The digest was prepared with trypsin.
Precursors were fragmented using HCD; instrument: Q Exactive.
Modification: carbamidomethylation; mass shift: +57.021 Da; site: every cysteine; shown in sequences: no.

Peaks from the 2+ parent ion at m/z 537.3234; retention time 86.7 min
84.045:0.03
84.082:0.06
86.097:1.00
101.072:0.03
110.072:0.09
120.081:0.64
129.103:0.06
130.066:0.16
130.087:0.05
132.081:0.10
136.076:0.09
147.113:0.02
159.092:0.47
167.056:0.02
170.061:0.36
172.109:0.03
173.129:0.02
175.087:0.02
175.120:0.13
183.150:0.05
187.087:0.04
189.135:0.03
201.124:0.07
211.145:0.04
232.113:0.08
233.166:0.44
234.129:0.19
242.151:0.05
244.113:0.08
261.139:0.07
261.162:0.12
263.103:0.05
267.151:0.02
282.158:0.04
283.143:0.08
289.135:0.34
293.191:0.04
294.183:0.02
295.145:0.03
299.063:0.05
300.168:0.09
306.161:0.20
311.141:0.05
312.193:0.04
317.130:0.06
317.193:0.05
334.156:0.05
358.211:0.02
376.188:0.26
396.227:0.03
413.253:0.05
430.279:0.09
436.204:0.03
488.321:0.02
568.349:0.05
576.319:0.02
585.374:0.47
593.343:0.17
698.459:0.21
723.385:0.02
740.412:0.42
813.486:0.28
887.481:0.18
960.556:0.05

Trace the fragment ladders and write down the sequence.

The precursor is at m/z 537.3234, its charge is 2+, and its neutral mass is 1072.632 Da.

y ladder from the C-terminus, baseline water + proton = 19.018:
y1 175.120: +156.102 = R
y 488.321: +313.201 = a gap that this step does not resolve
y 585.374: +97.053 = P
y 698.459: +113.085 = L/I
y 813.486: +115.027 = D
y 960.556: +147.070 = F
What remains between the final y ion and the whole peptide (MH+)? 113.08 = L/I

The b ladder begins at 1.007 (a proton) and is read from the N-terminus:
b2 261.162: +260.155 = possibly F + L/I (order not shown)
b3 376.188: +115.026 = D

So far the sequence reads LFDLP<gap 313.201>R, with masses in place of the unread parts. Mass does not tell L from I, so L stands for either.

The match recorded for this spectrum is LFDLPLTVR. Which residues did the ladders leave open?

LTV weighs 313.200, for the gap of 313.201.
Total: 1072.628 Da calculated, 1072.632 Da from the precursor.

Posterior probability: 99%
Peak assignments: 86.10 [immonium L/I], 120.08 [immonium F], 173.13 [TV-CO internal], 175.12 [y1], 183.15 [LP-CO internal], 201.12 [TV internal], 211.15 [LP internal], 233.17 [a2], 261.16 [b2], 263.10 [FD internal], 293.19 [y5++], 294.18 [PLT-H2O internal], 312.19 [PLT internal], 358.21 [y3-NH3], 376.19 [b3], 488.32 [y4], 568.35 [y5-NH3], 585.37 [y5], 698.46 [y6], 813.49 [y7], 960.56 [y8]